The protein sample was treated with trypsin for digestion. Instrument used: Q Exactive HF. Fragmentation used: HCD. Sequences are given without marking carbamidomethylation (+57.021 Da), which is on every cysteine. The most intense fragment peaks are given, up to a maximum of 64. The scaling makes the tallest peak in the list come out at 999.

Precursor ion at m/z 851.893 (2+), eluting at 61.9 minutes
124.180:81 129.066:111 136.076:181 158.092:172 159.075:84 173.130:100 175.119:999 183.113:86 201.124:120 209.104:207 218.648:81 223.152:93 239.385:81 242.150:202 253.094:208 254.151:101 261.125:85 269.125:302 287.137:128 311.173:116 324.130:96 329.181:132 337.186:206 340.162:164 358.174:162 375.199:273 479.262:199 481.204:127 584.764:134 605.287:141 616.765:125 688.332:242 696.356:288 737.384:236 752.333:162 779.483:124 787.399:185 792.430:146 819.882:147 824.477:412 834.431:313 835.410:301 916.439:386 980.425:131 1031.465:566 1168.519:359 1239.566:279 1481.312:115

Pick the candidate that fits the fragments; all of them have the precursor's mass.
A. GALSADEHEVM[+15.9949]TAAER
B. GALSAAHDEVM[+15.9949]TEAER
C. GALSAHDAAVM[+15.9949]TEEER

Answer: B, GALSAAHDEVM[+15.9949]TEAER.

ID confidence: almost certain
Fragment matches:
b2	129.066
y1-NH3	158.092
y1	175.119
b3	242.150
y2-NH3	287.137
b4-H2O	311.173
internal AHD	324.130
b4	329.181
y3-NH3	358.174
y3	375.199
internal HDEV	481.204
y10-CH4SO 2+	584.764
y5	605.287
y10 2+	616.765
y6	752.333
y7-CH4SO	787.399
y8-CH4SO	916.439
y8	980.425
y9-CH4SO	1031.465
y10-CH4SO	1168.519
y11-CH4SO	1239.566